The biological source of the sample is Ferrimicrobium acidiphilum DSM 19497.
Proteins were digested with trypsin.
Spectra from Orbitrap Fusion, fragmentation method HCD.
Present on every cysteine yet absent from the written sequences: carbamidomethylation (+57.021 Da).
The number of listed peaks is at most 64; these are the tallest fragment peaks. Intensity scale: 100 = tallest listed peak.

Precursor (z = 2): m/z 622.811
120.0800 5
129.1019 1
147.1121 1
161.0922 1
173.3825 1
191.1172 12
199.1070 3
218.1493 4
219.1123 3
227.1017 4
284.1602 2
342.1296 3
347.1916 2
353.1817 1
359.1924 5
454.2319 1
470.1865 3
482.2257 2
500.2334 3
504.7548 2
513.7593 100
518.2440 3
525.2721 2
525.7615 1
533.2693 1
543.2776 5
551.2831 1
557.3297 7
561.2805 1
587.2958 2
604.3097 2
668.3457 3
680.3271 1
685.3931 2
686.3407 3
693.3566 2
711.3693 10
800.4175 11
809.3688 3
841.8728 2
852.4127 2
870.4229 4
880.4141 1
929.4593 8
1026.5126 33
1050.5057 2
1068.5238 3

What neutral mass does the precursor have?
From (m/z − 1.00728) × 2 we get 1243.607 Da.

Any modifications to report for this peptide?
No, none to report.

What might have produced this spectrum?
AFPEDQPIEAK
Posterior probability: 0.99

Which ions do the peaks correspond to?
120.0800 is imm. F; 129.1019 is y(1)-H2O; 147.1121 is y(1); 191.1172 is a(2); 199.1070 is int(PE-CO); 218.1493 is y(2); 219.1123 is b(2); 227.1017 is int(PE); 342.1296 is int(PED); 347.1916 is y(3); 454.2319 is int(DQPI); 470.1865 is int(PEDQ); 504.7548 is y(9)-H2O 2+; 513.7593 is y(9) 2+; 557.3297 is y(5); 587.2958 is y(10) 2+; 680.3271 is int(PEDQPI); 685.3931 is y(6); 800.4175 is y(7); 880.4141 is b(8)-H2O; 929.4593 is y(8); 1026.5126 is y(9)

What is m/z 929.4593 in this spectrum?
m/z 929.4593 is labelled y(8), which refers to the last 8 residues (EDQPIEAK), charge 1+.